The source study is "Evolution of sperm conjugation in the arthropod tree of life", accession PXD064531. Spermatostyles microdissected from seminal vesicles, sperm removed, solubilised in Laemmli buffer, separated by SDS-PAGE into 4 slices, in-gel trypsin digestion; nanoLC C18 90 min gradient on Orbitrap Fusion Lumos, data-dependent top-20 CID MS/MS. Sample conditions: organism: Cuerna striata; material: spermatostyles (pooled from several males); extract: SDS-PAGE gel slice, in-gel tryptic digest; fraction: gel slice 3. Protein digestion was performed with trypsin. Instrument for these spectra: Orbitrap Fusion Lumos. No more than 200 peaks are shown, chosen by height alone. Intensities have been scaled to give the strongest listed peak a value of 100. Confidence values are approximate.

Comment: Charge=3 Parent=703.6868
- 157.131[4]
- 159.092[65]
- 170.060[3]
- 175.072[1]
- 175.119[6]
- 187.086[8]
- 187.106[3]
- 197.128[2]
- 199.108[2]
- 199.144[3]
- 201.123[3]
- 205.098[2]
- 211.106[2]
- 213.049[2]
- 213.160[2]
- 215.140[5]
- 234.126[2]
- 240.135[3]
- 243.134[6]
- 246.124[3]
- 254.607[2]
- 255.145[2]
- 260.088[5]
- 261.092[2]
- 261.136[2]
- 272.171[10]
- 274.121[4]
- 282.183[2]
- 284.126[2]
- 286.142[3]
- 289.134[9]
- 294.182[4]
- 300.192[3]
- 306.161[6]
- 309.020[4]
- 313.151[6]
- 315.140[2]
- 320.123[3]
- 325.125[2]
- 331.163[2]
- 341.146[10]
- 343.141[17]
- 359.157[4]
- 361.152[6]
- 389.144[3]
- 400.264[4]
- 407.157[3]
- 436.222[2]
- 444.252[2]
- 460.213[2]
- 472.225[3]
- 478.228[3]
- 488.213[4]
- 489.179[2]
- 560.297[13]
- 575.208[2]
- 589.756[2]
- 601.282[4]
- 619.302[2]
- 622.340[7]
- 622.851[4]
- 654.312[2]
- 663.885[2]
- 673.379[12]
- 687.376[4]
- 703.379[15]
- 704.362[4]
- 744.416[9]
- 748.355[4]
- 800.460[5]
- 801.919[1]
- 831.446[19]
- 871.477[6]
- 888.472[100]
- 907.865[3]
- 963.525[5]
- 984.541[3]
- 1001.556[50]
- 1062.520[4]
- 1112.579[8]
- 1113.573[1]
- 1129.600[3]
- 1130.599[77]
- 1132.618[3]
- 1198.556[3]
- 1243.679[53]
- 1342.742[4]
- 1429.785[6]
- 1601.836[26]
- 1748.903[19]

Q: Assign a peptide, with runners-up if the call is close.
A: SSWFGDSVIELGSAIC[+57.0215]KPR (prob. 0.99)

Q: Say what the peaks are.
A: [(888.472, "y(8)"), (1130.599, "y(10)"), (159.092, "immonium W"), (1243.679, "y(11)"), (1001.556, "y(9)"), (1601.836, "y(15)"), (831.446, "y(7)"), (1748.903, "y(16)"), (343.141, "b(3)-H2O"), (560.297, "y(4)"), (673.379, "y(5)"), (272.171, "y(2)"), (744.416, "y(6)"), (289.134, "internal-C[+57.0215]K"), (1112.579, "y(10)-H2O"), (622.340, "y(11)++"), (361.152, "b(3)"), (1429.785, "y(13)"), (175.119, "y(1)"), (243.134, "internal-IE"), (215.140, "internal-IE-CO"), (260.088, "internal-GDS"), (1342.742, "y(12)"), (359.157, "internal-GDSV"), (274.121, "internal-SW"), (400.264, "y(3)"), (246.124, "internal-SW-CO"), (407.157, "internal-FGDS"), (320.123, "internal-FGD"), (984.541, "y(9)-NH3"), (187.106, "internal-SV"), (300.192, "internal-SVI"), (261.136, "internal-C[+57.0215]K-CO"), (436.222, "y(8)-NH3++"), (213.160, "internal-VI"), (282.183, "internal-SVI-H2O"), (261.092, "internal-GDS isotope"), (255.145, "y(2)-NH3"), (205.098, "internal-FG"), (175.072, "b(2)"), (1113.573, "y(10)-H2O isotope")]

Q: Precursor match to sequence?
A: Theory gives m/z 703.6860; the error is then +1.2 ppm.

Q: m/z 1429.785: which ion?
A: What appears at m/z 1429.785 is y(13), namely the last 13 residues (SVIELGSAICKPR), charge 1+.